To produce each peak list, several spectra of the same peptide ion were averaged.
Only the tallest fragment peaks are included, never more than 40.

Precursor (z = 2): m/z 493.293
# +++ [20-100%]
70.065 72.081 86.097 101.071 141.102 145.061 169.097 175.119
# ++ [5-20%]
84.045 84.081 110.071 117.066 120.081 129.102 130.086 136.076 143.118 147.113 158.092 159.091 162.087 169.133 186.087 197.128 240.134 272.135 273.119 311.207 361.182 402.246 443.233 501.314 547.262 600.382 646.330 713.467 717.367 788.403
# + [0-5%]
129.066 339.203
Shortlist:
* SGQLVVLNR: very strong, 99%
Theoretical neutral mass: 984.5716 Da
Bonds covered: 6 of 8
Order taken from the database: S1-G2, L7-N8
Assignments:
ion	m/z
immonium V	72.081
immonium Q-NH3	84.045
immonium L/I	86.097
immonium Q	101.071
a2	117.066
b2	145.061
y1-NH3	158.092
y1	175.119
y2-NH3	272.135
b3	273.119
y3	402.246
y4	501.314
y5	600.382
y6	713.467

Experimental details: Origin (species): Escherichia coli. Peptides were fragmented with HCD.